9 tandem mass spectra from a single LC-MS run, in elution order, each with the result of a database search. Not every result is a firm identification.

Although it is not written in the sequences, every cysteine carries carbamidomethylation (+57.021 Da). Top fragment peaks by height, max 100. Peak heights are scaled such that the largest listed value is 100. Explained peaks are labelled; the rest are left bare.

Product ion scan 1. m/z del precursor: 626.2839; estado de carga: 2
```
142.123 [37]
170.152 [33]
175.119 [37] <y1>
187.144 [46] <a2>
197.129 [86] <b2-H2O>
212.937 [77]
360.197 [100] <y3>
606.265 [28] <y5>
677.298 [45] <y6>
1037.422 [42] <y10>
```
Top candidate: LTSSDAAMDNAR
Confidence in the match: 0.90

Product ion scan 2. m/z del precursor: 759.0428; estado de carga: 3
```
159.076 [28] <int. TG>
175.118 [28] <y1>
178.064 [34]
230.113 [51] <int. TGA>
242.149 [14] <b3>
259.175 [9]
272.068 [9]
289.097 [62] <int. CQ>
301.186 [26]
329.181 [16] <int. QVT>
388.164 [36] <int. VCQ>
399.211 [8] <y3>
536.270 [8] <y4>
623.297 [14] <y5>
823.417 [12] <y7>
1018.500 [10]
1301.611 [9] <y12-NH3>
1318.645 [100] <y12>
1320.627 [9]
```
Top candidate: AAVCQVTGAVPGFGHSISHSHR
Confidence in the match: 0.90

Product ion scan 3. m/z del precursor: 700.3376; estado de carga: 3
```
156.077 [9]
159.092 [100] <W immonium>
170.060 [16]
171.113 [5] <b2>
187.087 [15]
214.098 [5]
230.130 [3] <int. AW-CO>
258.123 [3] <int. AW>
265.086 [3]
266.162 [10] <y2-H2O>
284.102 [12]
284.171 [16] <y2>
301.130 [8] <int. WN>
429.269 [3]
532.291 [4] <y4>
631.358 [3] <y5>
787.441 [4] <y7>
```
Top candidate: VAWNSTGGDTDHAGVVTFHK
Confidence in the match: 0.90

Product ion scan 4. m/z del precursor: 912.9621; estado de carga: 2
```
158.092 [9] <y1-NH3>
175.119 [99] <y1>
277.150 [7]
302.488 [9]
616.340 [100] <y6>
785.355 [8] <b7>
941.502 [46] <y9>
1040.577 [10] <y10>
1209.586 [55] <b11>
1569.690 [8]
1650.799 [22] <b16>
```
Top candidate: IDDNGNRVPIDVAVGDR
Confidence in the match: 0.70
Not ruled out: IDDNGNRVPLDVAVGDR, 0.20

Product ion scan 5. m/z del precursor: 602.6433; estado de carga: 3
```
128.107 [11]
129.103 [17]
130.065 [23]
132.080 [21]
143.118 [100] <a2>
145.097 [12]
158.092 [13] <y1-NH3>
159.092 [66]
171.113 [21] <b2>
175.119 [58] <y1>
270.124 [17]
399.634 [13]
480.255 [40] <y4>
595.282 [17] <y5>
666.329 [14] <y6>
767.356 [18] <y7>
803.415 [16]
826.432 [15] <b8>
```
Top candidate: GILVDRGDAAATADSFAR
Confidence in the match: 0.90

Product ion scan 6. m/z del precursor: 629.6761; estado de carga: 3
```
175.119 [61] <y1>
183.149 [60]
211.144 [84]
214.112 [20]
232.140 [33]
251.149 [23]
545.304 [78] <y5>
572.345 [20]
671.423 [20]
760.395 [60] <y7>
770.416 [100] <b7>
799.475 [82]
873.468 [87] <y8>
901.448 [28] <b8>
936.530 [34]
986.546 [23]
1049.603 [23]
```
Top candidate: LRDVTANMLISQPSVSR
Confidence in the match: 0.90

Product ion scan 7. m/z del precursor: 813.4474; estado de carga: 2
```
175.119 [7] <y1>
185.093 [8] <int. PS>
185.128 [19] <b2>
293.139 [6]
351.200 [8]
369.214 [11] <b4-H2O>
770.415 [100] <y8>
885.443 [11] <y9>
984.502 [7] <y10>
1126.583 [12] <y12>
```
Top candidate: ALTTLAAVDPAPSTAAR
Confidence in the match: 0.90

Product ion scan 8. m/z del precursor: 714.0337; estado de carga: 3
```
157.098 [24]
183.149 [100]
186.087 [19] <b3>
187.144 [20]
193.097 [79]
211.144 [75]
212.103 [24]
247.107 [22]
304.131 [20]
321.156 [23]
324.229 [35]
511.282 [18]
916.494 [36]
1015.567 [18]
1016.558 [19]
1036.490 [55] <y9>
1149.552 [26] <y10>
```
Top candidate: GAGYTAPILFLTAKDETEDK
Confidence in the match: 0.60

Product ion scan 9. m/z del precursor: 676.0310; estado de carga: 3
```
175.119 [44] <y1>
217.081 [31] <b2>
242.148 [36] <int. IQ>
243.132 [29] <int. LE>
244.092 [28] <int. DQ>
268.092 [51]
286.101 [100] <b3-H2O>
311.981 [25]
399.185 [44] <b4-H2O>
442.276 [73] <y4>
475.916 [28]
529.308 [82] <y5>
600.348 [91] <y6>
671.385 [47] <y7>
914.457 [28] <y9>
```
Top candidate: DTSLIQLLEVDQAASPVAR
Confidence in the match: 0.90

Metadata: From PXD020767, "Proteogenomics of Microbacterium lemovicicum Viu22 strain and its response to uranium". Sample: Microbacterium sp. LEw-1055. The digestion used trypsin. The spectra were recorded on Q Exactive HF.